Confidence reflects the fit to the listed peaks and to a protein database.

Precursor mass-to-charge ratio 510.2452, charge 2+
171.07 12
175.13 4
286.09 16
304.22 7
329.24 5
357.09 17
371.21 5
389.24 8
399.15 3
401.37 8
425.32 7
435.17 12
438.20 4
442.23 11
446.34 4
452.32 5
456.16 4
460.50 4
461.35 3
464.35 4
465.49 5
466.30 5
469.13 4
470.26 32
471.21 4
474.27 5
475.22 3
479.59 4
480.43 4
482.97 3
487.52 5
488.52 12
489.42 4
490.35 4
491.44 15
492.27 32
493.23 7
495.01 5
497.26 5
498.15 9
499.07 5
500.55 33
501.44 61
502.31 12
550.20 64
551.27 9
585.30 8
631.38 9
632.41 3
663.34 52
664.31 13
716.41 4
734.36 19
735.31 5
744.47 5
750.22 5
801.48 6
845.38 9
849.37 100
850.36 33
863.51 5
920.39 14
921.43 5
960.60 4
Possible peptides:
#1 VADALDMER | 99%
PTMs: none
Calculated monoisotopic mass: 1018.4753 Da
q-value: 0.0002
Neutral mass: 1018.476 Da
Order taken from the database: none
Assignments: 849.37 (y7) | 550.20 (y4) | 501.44 (precursor-H2O^2+) | 663.34 (y5) | 850.36 (y7 isotope) | 470.26 (b5) | 734.36 (y6) | 357.09 (b4) | 286.09 (b3) | 920.39 (y8) | 664.31 (y5 isotope) | 171.07 (b2) | 435.17 (y3) | 442.23 (a5) | 551.27 (y4 isotope) | 845.38 (b8) | 585.30 (b6) | 304.22 (y2) | 452.32 (b5-H2O) | 921.43 (y8 isotope) | 735.31 (y6 isotope) | 471.21 (b5 isotope) | 175.13 (y1)

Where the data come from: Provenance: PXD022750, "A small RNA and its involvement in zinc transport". The biological material was derived from Haloferax volcanii. Cells lysed by sonication; cytosolic and membrane fractions separated by ultracentrifugation; 20 µg protein by 1D SDS-PAGE, 10 gel slices, in-gel trypsin digestion; C18 nano-LC (EASY-nLC II), 86 min gradient, LTQ Orbitrap Velos Pro, label-free. The sample: strain: H66; genotype: wild type; material: cells; extract: cytosolic fraction; medium: Hv-Ca medium with uracil; time: exponential phase (OD650 0.6-0.74). Proteins were proteolysed with trypsin. Which instrument and fragmentation? LTQ Orbitrap Velos and CID. MS2 resolution: low (0.5 m/z tolerance).